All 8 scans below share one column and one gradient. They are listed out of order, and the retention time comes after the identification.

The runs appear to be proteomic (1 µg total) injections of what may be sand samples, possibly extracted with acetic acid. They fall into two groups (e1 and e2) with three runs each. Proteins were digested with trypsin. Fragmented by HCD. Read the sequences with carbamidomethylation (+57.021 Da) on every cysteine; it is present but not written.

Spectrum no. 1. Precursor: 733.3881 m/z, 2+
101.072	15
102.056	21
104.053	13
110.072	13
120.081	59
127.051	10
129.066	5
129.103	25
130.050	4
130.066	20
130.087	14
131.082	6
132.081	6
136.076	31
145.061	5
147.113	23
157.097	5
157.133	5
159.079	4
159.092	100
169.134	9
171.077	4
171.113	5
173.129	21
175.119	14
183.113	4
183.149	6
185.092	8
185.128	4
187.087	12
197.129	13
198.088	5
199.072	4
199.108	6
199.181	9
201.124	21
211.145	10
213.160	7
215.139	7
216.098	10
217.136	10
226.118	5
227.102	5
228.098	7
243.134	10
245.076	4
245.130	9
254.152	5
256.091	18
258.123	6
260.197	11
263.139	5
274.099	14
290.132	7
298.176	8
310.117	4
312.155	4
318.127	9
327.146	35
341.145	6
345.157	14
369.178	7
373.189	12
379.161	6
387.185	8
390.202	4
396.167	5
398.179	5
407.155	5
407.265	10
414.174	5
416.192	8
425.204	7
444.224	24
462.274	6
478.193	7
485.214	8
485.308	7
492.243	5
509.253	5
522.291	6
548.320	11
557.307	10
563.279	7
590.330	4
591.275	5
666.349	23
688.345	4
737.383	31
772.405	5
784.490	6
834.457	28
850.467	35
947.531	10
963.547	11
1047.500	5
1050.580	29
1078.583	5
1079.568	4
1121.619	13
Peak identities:
120.081  imm. F
129.103  y(1)-H2O
130.087  y(1)-NH3
131.082  a(2)
147.113  y(1)
159.079  b(2)
159.092  imm. W
198.088  int AGS-H2O
216.098  int AGS
260.197  y(2)
327.146  b(3)-H2O
345.157  b(3)
398.179  b(4)-H2O
407.155  int GSDF
407.265  y(3)
416.192  b(4)
485.214  b(5)-H2O
522.291  y(4)
666.349  y(6)
737.383  y(7)
850.467  y(8)
963.547  y(9)
1050.580  y(10)
1121.619  y(11)
First choice: ASWASILAGSDFIK (0.99)
Recorded at 74.0 min

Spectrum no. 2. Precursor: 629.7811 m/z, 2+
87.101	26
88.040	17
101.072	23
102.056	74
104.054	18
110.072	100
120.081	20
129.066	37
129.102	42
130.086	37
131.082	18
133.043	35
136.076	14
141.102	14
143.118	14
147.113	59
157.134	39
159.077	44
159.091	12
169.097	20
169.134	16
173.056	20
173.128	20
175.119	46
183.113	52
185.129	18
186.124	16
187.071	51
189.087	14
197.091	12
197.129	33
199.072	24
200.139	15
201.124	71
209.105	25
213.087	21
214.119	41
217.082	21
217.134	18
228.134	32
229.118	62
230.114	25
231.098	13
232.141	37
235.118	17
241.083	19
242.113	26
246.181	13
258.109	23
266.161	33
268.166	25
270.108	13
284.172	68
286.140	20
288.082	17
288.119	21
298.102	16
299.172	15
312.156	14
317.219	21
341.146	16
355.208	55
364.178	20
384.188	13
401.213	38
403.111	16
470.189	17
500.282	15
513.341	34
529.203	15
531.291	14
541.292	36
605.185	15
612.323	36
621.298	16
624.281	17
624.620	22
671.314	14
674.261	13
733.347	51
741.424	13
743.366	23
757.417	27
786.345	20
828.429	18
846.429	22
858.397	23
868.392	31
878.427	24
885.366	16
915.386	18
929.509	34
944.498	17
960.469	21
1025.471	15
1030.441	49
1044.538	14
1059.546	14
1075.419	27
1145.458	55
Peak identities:
88.040  imm. D
104.054  imm. M
110.072  imm. H
129.102  y(1)-H2O
130.086  y(1)-NH3
147.113  y(1)
159.091  imm. W
201.124  a(2)
229.118  b(2)
266.161  y(2)-H2O
284.172  y(2)
286.140  b(3)
288.082  int DGD
355.208  y(3)
403.111  int DGDD
541.292  y(4)
612.323  y(5)
743.366  y(6)
858.397  y(7)
1030.441  y(9)
1145.458  y(10)
First choice: IDGDDMAWAHK (0.99)
Probable co-eluting peptide: GELNLSDEQVR (2+), giving y(1) 175.119, b(2) 187.071, y(4) 531.291, y(6) 733.347, y(7) 846.429, y(8) 960.469
Recorded at 30.1 min

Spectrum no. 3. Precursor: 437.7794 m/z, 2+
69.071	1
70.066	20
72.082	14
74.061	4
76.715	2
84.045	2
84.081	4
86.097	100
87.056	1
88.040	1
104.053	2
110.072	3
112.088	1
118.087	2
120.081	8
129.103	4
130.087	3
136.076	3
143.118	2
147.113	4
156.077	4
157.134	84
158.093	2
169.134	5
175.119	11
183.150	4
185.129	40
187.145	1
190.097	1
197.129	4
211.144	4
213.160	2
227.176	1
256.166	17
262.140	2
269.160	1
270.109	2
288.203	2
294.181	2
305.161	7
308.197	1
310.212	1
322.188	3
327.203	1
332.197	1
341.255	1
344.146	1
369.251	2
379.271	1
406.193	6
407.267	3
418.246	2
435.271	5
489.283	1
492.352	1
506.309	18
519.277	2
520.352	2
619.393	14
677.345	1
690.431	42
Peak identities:
86.097  imm. L/I
112.088  imm. R-NH3
120.081  imm. F
157.134  a(2)
158.093  y(1)-NH3
175.119  y(1)
185.129  b(2)
256.166  b(3)
305.161  y(2)-NH3
322.188  y(2)
332.197  int ALF
341.255  a(4)
369.251  b(4)
418.246  y(3)-NH3
435.271  y(3)
489.283  y(4)-NH3
506.309  y(4)
619.393  y(5)
690.431  y(6)
First choice: AIALALFR (0.99)
Recorded at 55.4 min

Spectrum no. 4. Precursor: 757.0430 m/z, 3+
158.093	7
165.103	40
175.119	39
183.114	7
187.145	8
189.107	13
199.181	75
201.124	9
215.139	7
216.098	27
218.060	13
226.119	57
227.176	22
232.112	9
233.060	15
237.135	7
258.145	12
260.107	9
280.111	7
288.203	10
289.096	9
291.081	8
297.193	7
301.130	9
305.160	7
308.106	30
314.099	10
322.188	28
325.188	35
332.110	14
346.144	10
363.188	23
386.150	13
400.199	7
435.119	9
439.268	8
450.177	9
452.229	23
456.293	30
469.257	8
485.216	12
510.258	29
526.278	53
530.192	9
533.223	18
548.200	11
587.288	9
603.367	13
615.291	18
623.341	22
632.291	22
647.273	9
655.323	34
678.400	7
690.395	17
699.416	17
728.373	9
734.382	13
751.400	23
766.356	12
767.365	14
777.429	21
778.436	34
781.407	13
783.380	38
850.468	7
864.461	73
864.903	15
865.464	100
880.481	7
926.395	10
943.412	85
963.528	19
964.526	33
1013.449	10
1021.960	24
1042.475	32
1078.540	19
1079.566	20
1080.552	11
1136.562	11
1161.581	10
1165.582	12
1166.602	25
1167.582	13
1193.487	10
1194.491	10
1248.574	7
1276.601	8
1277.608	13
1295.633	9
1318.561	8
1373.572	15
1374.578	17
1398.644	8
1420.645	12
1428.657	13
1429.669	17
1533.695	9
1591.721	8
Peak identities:
199.181  a(2)
227.176  b(2)
258.145  y(2)-H2O
363.188  y(3)
510.258  y(4)
623.341  y(5)
678.400  b(6)
734.382  y(6)-NH3
751.400  y(6)
850.468  y(7)
864.903  y(14) 2+
964.526  y(8)
1013.449  y(17)-NH3 2+
1021.960  y(17) 2+
1136.562  y(10)
1248.574  b(10)
1428.657  y(12)
1429.669  y(12) iso1
1591.721  y(13)
First choice: ILSQVHYYEDGNVQLFSEK (0.99)
Recorded at 51.3 min

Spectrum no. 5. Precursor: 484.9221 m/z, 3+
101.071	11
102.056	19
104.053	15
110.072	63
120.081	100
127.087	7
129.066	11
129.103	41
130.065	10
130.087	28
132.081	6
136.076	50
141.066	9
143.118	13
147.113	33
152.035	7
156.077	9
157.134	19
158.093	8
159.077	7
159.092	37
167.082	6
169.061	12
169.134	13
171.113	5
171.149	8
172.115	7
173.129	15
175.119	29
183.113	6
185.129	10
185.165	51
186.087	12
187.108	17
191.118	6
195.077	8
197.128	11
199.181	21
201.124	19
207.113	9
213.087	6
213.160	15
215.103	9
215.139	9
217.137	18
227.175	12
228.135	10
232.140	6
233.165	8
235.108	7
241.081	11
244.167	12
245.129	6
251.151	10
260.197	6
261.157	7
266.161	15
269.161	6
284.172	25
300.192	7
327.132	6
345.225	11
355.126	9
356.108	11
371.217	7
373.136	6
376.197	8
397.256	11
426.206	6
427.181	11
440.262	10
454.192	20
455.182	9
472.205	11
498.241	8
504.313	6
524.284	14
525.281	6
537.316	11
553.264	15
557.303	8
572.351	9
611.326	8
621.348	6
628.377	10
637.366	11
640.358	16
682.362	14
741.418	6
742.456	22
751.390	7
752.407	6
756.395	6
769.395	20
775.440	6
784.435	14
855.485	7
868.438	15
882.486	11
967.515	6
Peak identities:
101.071  a(1)
102.056  imm. E
110.072  imm. H
129.103  y(1)-H2O
130.087  y(1)-NH3
147.113  y(1)
159.092  imm. W
241.081  b(2)-NH3
266.161  y(2)-H2O
284.172  y(2)
355.126  b(3)-H2O
356.108  b(3)-NH3
373.136  b(3)
376.197  y(6)-H2O 2+
397.256  y(3)
454.192  b(4)-H2O
455.182  b(4)-NH3
472.205  b(4)
553.264  b(5)-H2O
640.358  y(5)
751.390  y(6)-H2O
769.395  y(6)
882.486  y(7)
First choice: QEDVVIEGWLHK (0.99)
Recorded at 50.5 min

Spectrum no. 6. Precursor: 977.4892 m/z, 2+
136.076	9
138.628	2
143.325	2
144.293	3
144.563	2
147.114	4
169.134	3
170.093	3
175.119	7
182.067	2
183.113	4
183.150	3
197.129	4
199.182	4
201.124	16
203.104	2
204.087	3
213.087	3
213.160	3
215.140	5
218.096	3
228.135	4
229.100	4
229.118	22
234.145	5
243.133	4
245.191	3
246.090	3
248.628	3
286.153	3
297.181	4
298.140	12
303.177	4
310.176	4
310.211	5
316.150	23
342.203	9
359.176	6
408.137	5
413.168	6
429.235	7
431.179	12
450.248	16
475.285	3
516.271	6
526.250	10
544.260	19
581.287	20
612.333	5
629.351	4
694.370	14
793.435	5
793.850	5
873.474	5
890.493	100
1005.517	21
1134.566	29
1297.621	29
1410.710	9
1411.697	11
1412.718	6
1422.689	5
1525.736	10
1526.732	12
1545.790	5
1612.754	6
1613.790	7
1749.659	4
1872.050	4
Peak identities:
136.076  imm. Y
169.134  int PV-CO
175.119  y(1)
197.129  int PV
201.124  a(2)
213.087  int DP
213.160  int VL
229.118  b(2)
286.153  y(2)-NH3
298.140  int DLS-H2O
303.177  y(2)
310.211  int PVL
316.150  int DLS
342.203  b(3)
408.137  int YED
429.235  b(4)
431.179  int DLSD
450.248  y(3)
526.250  b(5)-H2O
544.260  b(5)
581.287  y(4)
694.370  y(5)
793.435  y(6)
873.474  y(7)-NH3
890.493  y(7)
1005.517  y(8)
1134.566  y(9)
1297.621  y(10)
1410.710  y(11)
1525.736  y(12)
1526.732  y(12) iso1
1612.754  y(13)
First choice: LDLSDLYEDPVLMFQR (0.99)
Recorded at 88.0 min

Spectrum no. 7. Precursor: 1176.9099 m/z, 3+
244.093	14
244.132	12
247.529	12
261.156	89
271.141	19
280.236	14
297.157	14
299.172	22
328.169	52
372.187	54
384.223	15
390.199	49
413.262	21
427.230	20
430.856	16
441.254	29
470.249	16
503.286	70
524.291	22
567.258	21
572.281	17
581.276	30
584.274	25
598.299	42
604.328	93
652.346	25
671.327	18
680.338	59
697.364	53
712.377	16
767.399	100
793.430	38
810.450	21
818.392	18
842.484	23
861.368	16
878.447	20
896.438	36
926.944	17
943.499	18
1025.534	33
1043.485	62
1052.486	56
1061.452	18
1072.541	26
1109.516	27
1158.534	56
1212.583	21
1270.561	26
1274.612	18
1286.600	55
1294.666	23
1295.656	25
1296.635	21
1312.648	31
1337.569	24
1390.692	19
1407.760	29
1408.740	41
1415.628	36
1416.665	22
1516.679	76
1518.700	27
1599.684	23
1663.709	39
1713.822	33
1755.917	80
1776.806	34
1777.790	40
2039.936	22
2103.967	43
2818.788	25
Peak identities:
244.093  int QD
244.132  y(2)-NH3
261.156  y(2)
271.141  int GNV
299.172  b(3)
328.169  int PMV
372.187  y(3)-H2O
384.223  int GNVL
390.199  y(3)
427.230  b(4)
441.254  int LPMV
503.286  y(4)
581.276  b(6)-NH3
598.299  b(6)
604.328  y(5)
680.338  b(7)-NH3
697.364  b(7)
767.399  y(6)
793.430  b(8)-NH3
810.450  b(8)
896.438  y(7)
1025.534  b(10)
1052.486  y(17) 2+
1158.534  y(9)
1286.600  y(10)
1294.666  b(12)-H2O
1295.656  b(12)-NH3
1312.648  b(12)
1407.760  b(13)-H2O
1408.740  b(13)-NH3
1415.628  y(11)
1416.665  y(23) 2+
1516.679  y(12)
1663.709  y(13)
1776.806  y(14)
2103.967  y(17)
First choice: INAQGNVLSQWTLPMVLM(ox)TEQDFEYTLENK (0.98)
Recorded at 103.3 min

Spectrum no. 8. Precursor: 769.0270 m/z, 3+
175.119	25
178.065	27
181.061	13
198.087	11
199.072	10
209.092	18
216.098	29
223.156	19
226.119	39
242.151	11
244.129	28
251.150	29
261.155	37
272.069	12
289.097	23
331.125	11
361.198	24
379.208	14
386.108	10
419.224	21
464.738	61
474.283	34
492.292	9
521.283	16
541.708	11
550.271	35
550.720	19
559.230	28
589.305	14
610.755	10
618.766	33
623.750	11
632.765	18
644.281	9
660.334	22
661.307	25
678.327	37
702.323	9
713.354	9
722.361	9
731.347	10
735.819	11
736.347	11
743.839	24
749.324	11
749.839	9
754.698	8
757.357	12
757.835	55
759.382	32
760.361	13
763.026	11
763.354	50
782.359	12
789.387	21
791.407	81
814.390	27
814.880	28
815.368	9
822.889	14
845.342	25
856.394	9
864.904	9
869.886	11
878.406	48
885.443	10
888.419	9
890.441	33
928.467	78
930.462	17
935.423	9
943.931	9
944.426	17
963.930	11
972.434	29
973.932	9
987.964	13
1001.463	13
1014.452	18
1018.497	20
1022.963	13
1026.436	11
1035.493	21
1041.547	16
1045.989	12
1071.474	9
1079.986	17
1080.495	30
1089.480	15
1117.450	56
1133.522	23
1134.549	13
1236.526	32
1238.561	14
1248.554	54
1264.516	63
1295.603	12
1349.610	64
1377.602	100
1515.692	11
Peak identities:
198.087  b(2)-H2O
199.072  b(2)-NH3
216.098  b(2)
223.156  int IH-CO
242.151  int LQ
244.129  y(2)-NH3
251.150  int IH
261.155  y(2)
331.125  b(3)
379.208  int HLQ
419.224  y(4)
464.738  y(8) 2+
492.292  int IHLQ
521.283  y(9) 2+
550.271  y(5)
550.720  b(10)-NH3 2+
559.230  b(10) 2+
623.750  b(11)-H2O 2+
632.765  b(11) 2+
661.307  y(6)-NH3
678.327  y(6)
722.361  y(13)-NH3 2+
749.324  b(13)-NH3 2+
757.835  b(13) 2+
763.026  prec-H2O 3+
763.354  prec-NH3 3+
791.407  y(7)
814.390  b(14) 2+
845.342  b(7)
869.886  b(15)-NH3 2+
878.406  b(15) 2+
928.467  y(8)
935.423  b(16)-NH3 2+
943.931  b(16) 2+
944.426  b(16) 2+ iso1
963.930  b(17)-NH3 2+
972.434  b(17) 2+
987.964  y(17) 2+
1014.452  b(18)-NH3 2+
1022.963  b(18) 2+
1041.547  y(9)
1071.474  b(19)-NH3 2+
1079.986  b(19) 2+
1080.495  b(19) 2+ iso1
1117.450  b(10)
1236.526  a(11)
1264.516  b(11)
1349.610  a(12)
1377.602  b(12)
First choice: TNDQDRDSQGFIHLQMGTNK (0.99)
Recorded at 37.1 min